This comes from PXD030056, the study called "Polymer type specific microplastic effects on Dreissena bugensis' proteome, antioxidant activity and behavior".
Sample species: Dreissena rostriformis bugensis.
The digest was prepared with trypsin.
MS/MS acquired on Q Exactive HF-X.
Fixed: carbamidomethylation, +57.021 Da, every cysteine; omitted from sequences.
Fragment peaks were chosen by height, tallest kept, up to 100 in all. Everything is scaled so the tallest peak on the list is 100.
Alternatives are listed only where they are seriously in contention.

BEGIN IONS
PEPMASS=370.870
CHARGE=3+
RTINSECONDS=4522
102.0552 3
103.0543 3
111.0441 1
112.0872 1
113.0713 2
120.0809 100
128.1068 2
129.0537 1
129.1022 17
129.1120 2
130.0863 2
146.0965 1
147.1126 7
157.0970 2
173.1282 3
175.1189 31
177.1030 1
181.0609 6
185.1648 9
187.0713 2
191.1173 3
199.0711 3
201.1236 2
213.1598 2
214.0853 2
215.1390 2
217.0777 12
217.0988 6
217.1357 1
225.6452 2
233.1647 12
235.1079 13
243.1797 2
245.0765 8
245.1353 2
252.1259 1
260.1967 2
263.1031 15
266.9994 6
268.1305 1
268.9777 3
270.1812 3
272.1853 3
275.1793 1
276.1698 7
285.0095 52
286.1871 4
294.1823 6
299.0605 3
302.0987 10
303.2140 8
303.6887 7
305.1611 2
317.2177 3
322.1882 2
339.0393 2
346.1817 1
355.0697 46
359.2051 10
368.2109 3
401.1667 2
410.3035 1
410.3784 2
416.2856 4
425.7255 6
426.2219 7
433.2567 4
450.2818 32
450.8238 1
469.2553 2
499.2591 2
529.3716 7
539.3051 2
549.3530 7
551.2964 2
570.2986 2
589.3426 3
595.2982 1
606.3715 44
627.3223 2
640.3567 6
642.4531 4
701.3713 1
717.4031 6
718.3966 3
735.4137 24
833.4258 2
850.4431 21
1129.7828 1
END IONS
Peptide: LFDEGVFKR (99%)
Elemental formula: C52H79N13O14
Explained intensity: 61%
Cleavages seen: 8 of 8
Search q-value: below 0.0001
Source protein: Mitochondrial enolase superfamily member 1 (DPMN_091652, A0A9D4QZB0)
Protein positions: 436-444
Precursor neutral mass: 1109.588 Da
Labelled peaks: 102.06: immonium E | 112.09: immonium R-NH3 | 120.08: immonium F | 129.10: GV-CO internal | 129.11: immonium R | 157.10: GV internal | 175.12: y1 | 187.07: EG internal | 225.65: y3++ | 233.16: a2 | 235.11: FD-CO internal | 245.08: DE internal | 263.10: FD internal | 275.18: y4++ | 276.17: FK internal | 286.19: y2-NH3 | 302.10: DEG internal | 303.21: y2 | 303.69: y5++ | 359.21: y6-H2O++ | 368.21: y6++ | 401.17: DEGV internal | 425.73: y7++ | 433.26: y3-NH3 | 450.28: y3 | 499.26: y8++ | 549.35: y4 | 589.34: y5-NH3 | 606.37: y5 | 717.40: y6-H2O | 735.41: y6 | 850.44: y7